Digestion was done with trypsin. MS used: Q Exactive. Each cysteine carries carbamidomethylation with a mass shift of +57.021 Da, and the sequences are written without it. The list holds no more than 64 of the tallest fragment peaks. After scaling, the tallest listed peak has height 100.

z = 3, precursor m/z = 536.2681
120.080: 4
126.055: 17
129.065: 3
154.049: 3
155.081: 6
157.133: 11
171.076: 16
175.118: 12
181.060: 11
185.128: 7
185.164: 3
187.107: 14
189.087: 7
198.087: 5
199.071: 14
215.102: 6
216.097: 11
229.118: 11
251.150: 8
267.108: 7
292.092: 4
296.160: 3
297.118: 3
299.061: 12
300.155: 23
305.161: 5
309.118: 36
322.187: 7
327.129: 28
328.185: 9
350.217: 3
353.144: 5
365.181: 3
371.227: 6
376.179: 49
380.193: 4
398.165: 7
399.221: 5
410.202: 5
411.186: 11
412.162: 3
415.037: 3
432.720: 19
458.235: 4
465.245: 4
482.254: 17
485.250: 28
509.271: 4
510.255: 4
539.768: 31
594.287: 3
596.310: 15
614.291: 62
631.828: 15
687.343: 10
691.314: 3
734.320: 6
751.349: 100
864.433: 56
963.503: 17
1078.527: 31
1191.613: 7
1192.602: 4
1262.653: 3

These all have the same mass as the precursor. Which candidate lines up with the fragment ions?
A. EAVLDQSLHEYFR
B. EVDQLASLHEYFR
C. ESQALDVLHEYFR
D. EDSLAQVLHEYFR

Pick C, ESQALDVLHEYFR. Match counts for b and y ions: 9 for A, 9 for B, 16 for C and 10 for D.

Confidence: confident
Matched peaks: imm. F = 120.080, int(AL-CO) = 157.133, y1 = 175.118, int(AL) = 185.128, int(DV-CO) = 187.107, a2 = 189.087, int(SQ-H2O) = 198.087, b2-H2O = 199.071, int(DV) = 215.102, int(SQ) = 216.097, int(LD) = 229.118, int(LH) = 251.150, int(HE) = 267.108, int(ALD) = 300.155, y2-NH3 = 305.161, y2 = 322.187, b3-H2O = 327.129, int(LDV) = 328.185, int(VLH) = 350.217, y5^2 = 376.179, int(LHE) = 380.193, b4-H2O = 398.165, int(ALDV) = 399.221, y6^2 = 432.720, int(DVLH) = 465.245, y7^2 = 482.254, y3 = 485.250, y8^2 = 539.768, y9^2 = 596.310, y4 = 614.291, y10^2 = 631.828, y11-NH3^2 = 687.343, y5-NH3 = 734.320, y5 = 751.349, y6 = 864.433, y7 = 963.503, y8 = 1078.527, y9 = 1191.613, y10 = 1262.653